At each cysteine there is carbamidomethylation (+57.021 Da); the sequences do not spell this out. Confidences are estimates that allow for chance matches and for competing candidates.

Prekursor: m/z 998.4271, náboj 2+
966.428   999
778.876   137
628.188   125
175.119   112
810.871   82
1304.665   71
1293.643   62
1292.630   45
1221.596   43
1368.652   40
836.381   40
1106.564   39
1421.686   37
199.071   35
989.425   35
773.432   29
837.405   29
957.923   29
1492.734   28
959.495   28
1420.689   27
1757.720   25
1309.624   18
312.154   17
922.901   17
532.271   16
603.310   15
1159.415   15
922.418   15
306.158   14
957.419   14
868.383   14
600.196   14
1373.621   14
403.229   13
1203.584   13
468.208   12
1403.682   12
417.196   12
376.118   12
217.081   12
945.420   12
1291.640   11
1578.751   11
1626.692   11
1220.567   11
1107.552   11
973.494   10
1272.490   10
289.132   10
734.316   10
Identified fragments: 175.12 -> y1, 306.16 -> y2, 1368.65 -> y12, 810.87 -> y14++, 868.38 -> y15++, 376.12 -> b3, 628.19 -> b5, 1159.42 -> b10, 1272.49 -> b11, 289.13 -> y2-NH3, 773.43 -> y7-CH4SO, 1304.67 -> y12-CH4SO, 778.88 -> y14-CH4SO++, 836.38 -> y15-CH4SO++, 1626.69 -> b15-CH4SO, 600.20 -> a5, 966.43 -> prec-CH4SO++, 989.43 -> prec-H2O++
Likeliest peptide: MEDTEPFSAELLSAM(+15.99)MR and a sodium ion in place of a proton (+21.982 Da), position not fixed by the fragments, 30% or MEDTEFPSAELLSAM(+15.99)MR with a sodium ion in place of a proton (+21.982 Da); the site is not settled, 10%
These differ by one swap of neighbours.

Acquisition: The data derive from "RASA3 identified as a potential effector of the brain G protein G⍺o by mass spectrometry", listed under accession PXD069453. Organism of origin: Mus musculus. Recorded for this sample: material: whole brain lysate immunoprecipitate; treatment: anti-Gαo IP, GTPγS; dose: 100 µM nucleotide; extract: gel plug in-gel tryptic digest. The proteins had been digested by trypsin. Measurements were performed with Q Exactive Plus as the instrument.